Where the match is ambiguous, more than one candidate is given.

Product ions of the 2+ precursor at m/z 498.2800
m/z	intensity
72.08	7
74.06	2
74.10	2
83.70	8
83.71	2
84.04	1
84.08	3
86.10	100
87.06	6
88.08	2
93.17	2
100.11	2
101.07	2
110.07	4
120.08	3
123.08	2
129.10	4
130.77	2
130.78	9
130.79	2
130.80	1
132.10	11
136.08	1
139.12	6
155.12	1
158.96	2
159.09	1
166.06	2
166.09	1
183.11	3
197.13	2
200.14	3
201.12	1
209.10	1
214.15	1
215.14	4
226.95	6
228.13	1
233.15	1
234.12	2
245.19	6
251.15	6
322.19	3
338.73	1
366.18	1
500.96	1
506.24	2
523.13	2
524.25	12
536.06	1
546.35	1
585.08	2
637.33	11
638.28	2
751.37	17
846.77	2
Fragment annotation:
132.10	y1 +L
245.19	y2 +L
251.15	b2 +IH
322.19	b3 +A
524.25	b5 +SD
637.33	b6 +L
751.37	b7 +N
506.24	b5-H2O
200.14	int. LN-CO
209.10	int. HA
228.13	int. LN
86.10	imm. L/I
87.06	imm. N
110.07	imm. H
Best candidate: IHASDLNLL [99%]
Mods: none | Elemental formula: C44H74N12O14 | Theoretical neutral mass: 994.5447 Da | Precursor error: +0.7 ppm | Intensity explained: 64% | Bonds covered: 6 of 8 | Source protein: Death-associated protein kinase 1 (DAPK1, P53355) | Position in protein: 1300-1308 | Species: Homo sapiens | Observed mass: 994.545 Da | Residues whose order the peaks leave open: I1-H2, S4-D5

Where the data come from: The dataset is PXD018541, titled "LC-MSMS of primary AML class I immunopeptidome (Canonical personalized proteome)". The sample is from Homo sapiens. Conditions of this sample: material: leukemic blasts; clinical group: acute myeloid leukemia; extract: MHC class I peptides. Data were acquired on peptides that had not been treated with a protease. Tandem mass spectra were obtained on Q Exactive HF.